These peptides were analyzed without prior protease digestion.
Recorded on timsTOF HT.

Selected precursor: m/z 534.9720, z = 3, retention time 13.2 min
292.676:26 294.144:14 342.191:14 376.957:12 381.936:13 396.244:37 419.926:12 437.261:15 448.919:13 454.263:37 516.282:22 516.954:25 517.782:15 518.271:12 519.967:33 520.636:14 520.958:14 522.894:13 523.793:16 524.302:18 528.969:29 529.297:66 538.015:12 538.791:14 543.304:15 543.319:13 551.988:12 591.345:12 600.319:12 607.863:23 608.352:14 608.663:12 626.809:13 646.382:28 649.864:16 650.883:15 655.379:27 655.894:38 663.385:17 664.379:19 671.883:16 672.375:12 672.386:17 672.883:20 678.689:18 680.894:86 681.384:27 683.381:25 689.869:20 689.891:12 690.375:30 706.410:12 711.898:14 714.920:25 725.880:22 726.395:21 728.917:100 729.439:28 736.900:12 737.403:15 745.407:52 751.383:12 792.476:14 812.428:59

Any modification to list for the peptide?
No.

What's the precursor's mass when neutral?
The neutral mass is 1601.894 Da, from (m/z − 1.00728) × 3.

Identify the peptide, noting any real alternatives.
LENRVAEKQKLFQ 0.99

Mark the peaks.
y_2 +FQ 294.144
y_5 +QKL 663.385
y_6(2+) +K 396.244
y_11(2+) 680.894
y_11(3+) 454.263
y_12(2+) +E 745.407
b_6 683.381
b_6(2+) 342.191
b_7 +E 812.428
b_11(2+) 655.379
b_12(2+) +F 728.917
y_11-H2O(2+) 671.883
y_11-NH3(2+) 672.375
y_12-NH3(2+) 736.900
b_11-H2O(2+) 646.382
p-H2O(3+) 528.969
p-NH3(3+) 529.297
y_11-H2O(2+) M+1 672.386
y_11-H2O(2+) M+2 672.883
y_12-NH3(2+) M+1 737.403